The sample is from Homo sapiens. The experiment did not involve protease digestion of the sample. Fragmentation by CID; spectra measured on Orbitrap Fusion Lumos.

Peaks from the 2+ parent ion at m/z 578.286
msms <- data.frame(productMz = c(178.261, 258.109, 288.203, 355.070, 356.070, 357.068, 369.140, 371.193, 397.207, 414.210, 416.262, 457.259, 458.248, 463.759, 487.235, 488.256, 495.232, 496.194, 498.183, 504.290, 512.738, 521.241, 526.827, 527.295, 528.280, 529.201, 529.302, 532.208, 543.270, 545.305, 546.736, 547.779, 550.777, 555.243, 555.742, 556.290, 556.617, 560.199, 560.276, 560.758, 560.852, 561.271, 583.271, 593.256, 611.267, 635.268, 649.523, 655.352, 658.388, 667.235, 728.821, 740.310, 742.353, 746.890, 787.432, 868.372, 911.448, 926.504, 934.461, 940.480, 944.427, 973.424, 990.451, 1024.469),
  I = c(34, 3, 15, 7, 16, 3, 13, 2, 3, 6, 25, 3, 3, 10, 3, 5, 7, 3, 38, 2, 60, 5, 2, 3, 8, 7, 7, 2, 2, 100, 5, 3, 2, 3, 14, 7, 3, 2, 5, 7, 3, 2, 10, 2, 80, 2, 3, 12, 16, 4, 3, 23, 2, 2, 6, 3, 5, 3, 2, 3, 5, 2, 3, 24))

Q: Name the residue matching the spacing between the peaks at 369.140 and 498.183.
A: The difference is 129.043, which corresponds to glutamate (E), residue mass 129.043.

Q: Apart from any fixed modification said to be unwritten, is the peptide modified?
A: Yes. What should be reported: cyclisation to pyroglutamate on the N-terminus.

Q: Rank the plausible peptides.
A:
- (pyro)-QEQEIEQRL - secure, 99%

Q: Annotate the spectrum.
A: 288.203 y2, 416.262 y3, 545.305 y4, 658.388 y5, 787.432 y6, 458.248 y7^2+, 369.140 b3, 498.183 b4, 611.267 b5, 740.310 b6, 868.372 b7, 1024.469 b8, 512.738 b8^2+, 527.295 y4-18, 528.280 y4-17, 593.256 b5-18, 583.271 a5, 258.109 internal EQ, 371.193 internal QEI, 414.210 internal EQR

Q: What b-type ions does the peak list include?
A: b3, b4, b5, b6, b7 and b8.

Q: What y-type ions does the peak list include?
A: y2, y3, y4, y5, y6 and y7.

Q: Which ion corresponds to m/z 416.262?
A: m/z 416.262 = y3; the last 3 residues (QRL), charge 1+.